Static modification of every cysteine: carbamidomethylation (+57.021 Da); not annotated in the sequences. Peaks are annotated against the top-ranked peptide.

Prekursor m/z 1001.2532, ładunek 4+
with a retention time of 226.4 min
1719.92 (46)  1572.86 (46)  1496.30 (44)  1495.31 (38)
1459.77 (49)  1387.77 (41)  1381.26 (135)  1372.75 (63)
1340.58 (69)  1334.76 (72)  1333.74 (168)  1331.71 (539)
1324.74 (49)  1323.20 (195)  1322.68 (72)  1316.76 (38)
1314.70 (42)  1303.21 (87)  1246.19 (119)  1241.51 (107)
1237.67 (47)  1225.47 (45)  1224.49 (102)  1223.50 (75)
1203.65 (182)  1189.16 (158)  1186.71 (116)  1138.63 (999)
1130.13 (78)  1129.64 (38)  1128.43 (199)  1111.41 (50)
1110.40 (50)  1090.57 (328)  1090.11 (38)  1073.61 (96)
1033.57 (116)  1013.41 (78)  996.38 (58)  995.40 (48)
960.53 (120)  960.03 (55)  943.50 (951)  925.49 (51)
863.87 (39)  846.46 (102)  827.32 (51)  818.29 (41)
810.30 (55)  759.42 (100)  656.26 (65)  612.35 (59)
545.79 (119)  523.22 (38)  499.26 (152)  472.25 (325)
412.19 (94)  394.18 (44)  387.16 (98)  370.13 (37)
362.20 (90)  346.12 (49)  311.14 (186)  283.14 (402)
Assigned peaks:
| m/z | ion |
|---|---|
| 362.20 | y3 |
| 499.26 | y4 |
| 612.35 | y5 |
| 759.42 | y6 |
| 846.46 | y7 |
| 943.50 | y8 |
| 472.25 | y8²⁺ |
| 1090.57 | y9 |
| 545.79 | y9²⁺ |
| 1203.65 | y10 |
| 1387.77 | y12 |
| 960.03 | y16²⁺ |
| 1033.57 | y17²⁺ |
| 1090.11 | y18²⁺ |
| 1138.63 | y19²⁺ |
| 1189.16 | y20²⁺ |
| 1246.19 | y21²⁺ |
| 1303.21 | y22²⁺ |
| 1331.71 | y23²⁺ |
| 1381.26 | y24²⁺ |
| 1495.31 | y26²⁺ |
| 311.14 | b2 |
| 412.19 | b3 |
| 656.26 | b5 |
| 827.32 | b7 |
| 1013.41 | b8 |
| 1128.43 | b9 |
| 1241.51 | b10 |
| 1340.58 | b11 |
| 925.49 | y8-H2O |
| 1129.64 | y19-H2O²⁺ |
| 1130.13 | y19-NH3²⁺ |
| 1237.67 | y21-NH3²⁺ |
| 1323.20 | y23-NH3²⁺ |
| 1372.75 | y24-NH3²⁺ |
| 394.18 | b3-H2O |
| 523.22 | b4-H2O |
| 810.30 | b7-NH3 |
| 995.40 | b8-H2O |
| 996.38 | b8-NH3 |
| 1110.40 | b9-H2O |
| 1111.41 | b9-NH3 |
| 1223.50 | b10-H2O |
| 1224.49 | b10-NH3 |
| 283.14 | a2 |
| 346.12 | int. TED |
| 387.16 | int. GNNT |
| 960.53 | y16²⁺ isotope |
Interpretation: FYTEDGNWDLVGNNTPIFFIRDAILFPSFIHSQK - toss-up, 50%; FYTEDGNWDLVGNNTPIFFIRDALLFPSFIHSQK - toss-up, 50%

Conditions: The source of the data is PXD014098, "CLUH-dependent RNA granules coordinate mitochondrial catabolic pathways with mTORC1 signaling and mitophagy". The sample was obtained from Mus musculus. Proteolytic enzyme: trypsin. Mass spectrometer: Q Exactive. Fragmentation method: HCD.